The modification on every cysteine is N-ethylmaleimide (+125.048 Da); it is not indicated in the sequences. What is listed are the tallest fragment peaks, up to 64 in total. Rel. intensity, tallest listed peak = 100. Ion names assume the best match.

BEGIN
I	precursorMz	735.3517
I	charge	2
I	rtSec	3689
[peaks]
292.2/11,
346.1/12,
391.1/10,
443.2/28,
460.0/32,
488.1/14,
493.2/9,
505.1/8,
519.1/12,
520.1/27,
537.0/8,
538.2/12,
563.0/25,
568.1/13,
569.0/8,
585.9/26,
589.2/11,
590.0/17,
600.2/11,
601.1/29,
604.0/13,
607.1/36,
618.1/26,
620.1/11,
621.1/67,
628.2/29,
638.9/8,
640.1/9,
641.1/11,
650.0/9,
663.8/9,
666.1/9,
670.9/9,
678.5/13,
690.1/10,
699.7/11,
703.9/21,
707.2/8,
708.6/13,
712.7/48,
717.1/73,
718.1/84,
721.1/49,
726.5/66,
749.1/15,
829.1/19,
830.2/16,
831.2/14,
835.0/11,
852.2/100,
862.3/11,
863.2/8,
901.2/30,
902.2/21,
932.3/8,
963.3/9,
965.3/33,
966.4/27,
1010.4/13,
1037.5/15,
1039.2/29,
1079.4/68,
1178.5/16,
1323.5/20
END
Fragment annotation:
mz,ion
346.1,y(3)
460.0,y(4)
607.1,y(5)
721.1,y(6)
852.2,y(7)
965.3,y(8)
1079.4,y(9)
1178.5,y(10)
699.7,y(12)²⁺
391.1,b(4)
505.1,b(5)
618.1,b(6)
749.1,b(7)
1010.4,b(9)
589.2,y(5)-H2O
488.1,b(5)-NH3
600.2,b(6)-H2O
601.1,b(6)-NH3
726.5,precursor-H2O²⁺
Candidate peptides: {"AGYVNLMNFNNGR": "99%"}
Chemical formula: C63H96N20O19S
Cleavages seen: 9 of 12
Precursor neutral mass: 1468.689 Da

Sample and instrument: The protein sample was treated with trypsin for digestion. MS2 spectra: CID, acquired on Orbitrap Fusion Lumos. Low-resolution MS/MS; allow 0.5 m/z on fragment masses.